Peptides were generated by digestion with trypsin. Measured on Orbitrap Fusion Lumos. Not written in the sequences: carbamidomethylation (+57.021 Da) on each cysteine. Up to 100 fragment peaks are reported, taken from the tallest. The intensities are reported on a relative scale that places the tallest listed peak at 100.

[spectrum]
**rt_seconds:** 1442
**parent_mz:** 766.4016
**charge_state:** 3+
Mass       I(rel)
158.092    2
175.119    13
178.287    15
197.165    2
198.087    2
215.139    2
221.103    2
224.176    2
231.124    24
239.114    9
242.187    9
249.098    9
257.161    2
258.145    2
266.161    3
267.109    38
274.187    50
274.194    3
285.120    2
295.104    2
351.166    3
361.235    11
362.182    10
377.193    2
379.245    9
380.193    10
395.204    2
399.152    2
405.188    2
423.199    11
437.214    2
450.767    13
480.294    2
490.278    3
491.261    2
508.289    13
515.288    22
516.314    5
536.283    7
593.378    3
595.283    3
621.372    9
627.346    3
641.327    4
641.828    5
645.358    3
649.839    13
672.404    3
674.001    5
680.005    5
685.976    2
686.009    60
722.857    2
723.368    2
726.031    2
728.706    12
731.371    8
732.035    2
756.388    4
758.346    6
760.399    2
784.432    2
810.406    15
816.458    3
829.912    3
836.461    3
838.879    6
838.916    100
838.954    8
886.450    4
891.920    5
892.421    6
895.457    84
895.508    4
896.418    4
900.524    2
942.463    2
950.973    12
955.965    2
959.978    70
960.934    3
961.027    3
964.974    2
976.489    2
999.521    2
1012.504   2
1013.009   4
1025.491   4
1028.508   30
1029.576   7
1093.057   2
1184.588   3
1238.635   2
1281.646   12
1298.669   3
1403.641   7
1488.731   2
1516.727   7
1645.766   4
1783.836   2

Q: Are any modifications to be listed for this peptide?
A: No, there is none to report.

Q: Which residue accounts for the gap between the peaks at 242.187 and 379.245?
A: Between the peaks lies a gap of 137.058, matching histidine (H), for which the residue mass is 137.059.

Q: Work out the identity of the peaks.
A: {"175.119": "y1", "274.187": "y2", "516.314": "y4", "645.358": "y5", "900.524": "y7", "450.767": "y7(2+)", "1029.576": "y8", "515.288": "y8(2+)", "1298.669": "y11", "649.839": "y11(2+)", "731.371": "y12(2+)", "810.406": "y14(2+)", "838.916": "y15(2+)", "895.457": "y16(2+)", "959.978": "y17(2+)", "1028.508": "y18(2+)", "686.009": "y18(3+)", "728.706": "y19(3+)", "242.187": "b2", "379.245": "b3", "508.289": "b4", "621.372": "b5", "836.461": "b8", "999.521": "b9", "1012.504": "b18(2+)", "158.092": "y1-NH3", "257.161": "y2-NH3", "627.346": "y5-H2O", "784.432": "y6-NH3", "1184.588": "y10-NH3", "1281.646": "y11-NH3", "641.327": "y11-NH3(2+)", "722.857": "y12-NH3(2+)", "829.912": "y15-H2O(2+)", "886.450": "y16-H2O(2+)", "950.973": "y17-H2O(2+)", "224.176": "b2-H2O", "361.235": "b3-H2O", "490.278": "b4-H2O", "491.261": "b4-NH3", "480.294": "a4", "593.378": "a5", "760.399": "precursor-H2O(3+)", "239.114": "int HE-CO", "249.098": "int HE-H2O", "258.145": "int IGS", "266.161": "int KH", "267.109": "int HE", "362.182": "int HEI-H2O", "377.193": "int KHE-H2O", "380.193": "int HEI", "395.204": "int KHE", "399.152": "int PGDE", "437.214": "int HEIG", "641.828": "y11-NH3(2+)+i", "1013.009": "b18(2+)+i"}

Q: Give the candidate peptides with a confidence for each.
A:
* IKHEIGSAYPGDEVREIEVR 0.99